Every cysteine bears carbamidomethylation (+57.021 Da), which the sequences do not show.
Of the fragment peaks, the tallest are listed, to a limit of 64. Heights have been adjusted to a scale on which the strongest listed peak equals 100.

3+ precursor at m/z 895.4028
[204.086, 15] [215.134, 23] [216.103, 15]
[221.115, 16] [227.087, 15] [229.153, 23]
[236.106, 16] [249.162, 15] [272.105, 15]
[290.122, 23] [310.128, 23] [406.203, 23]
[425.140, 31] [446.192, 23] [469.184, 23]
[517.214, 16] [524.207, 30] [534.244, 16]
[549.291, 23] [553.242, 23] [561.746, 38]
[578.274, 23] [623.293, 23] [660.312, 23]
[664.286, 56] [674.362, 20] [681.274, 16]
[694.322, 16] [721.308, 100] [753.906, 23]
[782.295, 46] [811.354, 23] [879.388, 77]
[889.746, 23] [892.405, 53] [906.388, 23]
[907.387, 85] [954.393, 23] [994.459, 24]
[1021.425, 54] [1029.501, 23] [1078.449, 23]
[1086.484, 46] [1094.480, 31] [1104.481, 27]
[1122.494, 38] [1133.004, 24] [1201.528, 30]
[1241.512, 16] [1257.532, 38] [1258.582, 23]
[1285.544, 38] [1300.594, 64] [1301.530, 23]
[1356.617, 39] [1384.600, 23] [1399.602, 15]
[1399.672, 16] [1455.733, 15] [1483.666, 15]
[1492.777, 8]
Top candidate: RCEAFGWNTYVVDGHDVEELCK, 0.99
PTMs: only the fixed ones
Molecular formula: C116H170N32O38S2
Precursor error: +2.6 ppm
Bond coverage: 13 of 21
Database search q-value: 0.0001
Measured neutral mass: 2683.187 Da
Residues the ladder does not order: R1-A4, G14-H15, V17-E19, L20-K22
Fragment annotation: 721.308 is b(6), 907.387 is b(7), 879.388 is a(7), 1300.594 is y(11), 664.286 is b(5), 1021.425 is b(8), 892.405 is y(7), 1086.484 is y(9), 1356.617 is a(11), 1122.494 is b(9), 561.746 is b(9)²⁺, 1285.544 is b(10), 1094.480 is a(9), 425.140 is internal DGHD, 1201.528 is y(10), 1104.481 is b(9)-H2O, 1133.004 is b(19)²⁺, 660.312 is y(5)-H2O, 954.393 is b(16)²⁺, 290.122 is y(2)-NH3, 1384.600 is b(11), 517.214 is b(4), 1399.672 is y(12), 1483.666 is b(12)

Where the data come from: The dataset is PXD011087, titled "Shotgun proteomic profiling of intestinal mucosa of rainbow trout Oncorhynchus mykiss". The sample originates from Oncorhynchus mykiss. Sample conditions: material: posterior intestinal mucosa; treatment: Yersinia ruckeri biotype 1 (CSF007-82) bath exposure; time: 3 days post exposure; extract: FASP tryptic digest. Enzyme: trypsin. Tandem mass spectra were obtained on TripleTOF 5600.